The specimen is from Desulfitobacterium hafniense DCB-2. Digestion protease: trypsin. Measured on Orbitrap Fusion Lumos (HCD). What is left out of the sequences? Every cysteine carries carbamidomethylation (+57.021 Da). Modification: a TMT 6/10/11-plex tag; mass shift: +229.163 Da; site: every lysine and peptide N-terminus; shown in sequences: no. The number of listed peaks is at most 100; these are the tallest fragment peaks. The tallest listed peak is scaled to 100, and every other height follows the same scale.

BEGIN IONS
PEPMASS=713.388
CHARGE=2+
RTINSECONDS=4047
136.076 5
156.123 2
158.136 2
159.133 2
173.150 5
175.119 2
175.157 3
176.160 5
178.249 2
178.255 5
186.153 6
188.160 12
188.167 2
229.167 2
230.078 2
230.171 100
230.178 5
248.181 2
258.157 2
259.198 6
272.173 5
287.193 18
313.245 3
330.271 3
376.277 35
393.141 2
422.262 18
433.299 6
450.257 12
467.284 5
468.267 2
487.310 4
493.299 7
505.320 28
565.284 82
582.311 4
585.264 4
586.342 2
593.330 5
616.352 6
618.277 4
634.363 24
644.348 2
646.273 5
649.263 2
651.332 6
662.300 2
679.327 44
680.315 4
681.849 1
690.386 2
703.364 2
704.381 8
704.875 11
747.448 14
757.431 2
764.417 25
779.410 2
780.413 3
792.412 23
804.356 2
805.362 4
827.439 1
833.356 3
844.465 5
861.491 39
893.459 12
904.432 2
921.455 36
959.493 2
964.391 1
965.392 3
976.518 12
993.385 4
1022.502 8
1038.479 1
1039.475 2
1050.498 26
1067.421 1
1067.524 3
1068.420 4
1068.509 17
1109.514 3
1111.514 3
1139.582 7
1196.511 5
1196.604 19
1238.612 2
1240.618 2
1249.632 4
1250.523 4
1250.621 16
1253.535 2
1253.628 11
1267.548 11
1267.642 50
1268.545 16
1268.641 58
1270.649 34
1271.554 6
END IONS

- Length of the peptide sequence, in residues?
  8 residues.

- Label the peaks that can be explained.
  136.076 [Y immonium], 230.078 [internal DN], 230.171 [tag ion], 259.198 [a1], 287.193 [b1], 376.277 [y1], 393.141 [internal YDN], 422.262 [a2], 450.257 [b2], 487.310 [y2-H2O], 505.320 [y2], 565.284 [b3], 616.352 [y3-H2O], 634.363 [y3], 651.332 [a4], 662.300 [b4-NH3], 679.327 [b4], 704.381 [precursor-H2O^2], 704.875 [precursor-NH3^2], 747.448 [y4], 764.417 [a5], 792.412 [b5], 844.465 [y5-NH3], 861.491 [y5], 893.459 [a6], 904.432 [b6-NH3], 921.455 [b6], 959.493 [y6-NH3], 976.518 [y6], 1022.502 [a7], 1050.498 [b7], 1139.582 [y7]

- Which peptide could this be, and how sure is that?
  GYDNLEEK (confident)

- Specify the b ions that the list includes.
  b1, b2, b3, b4, b5, b6 and b7.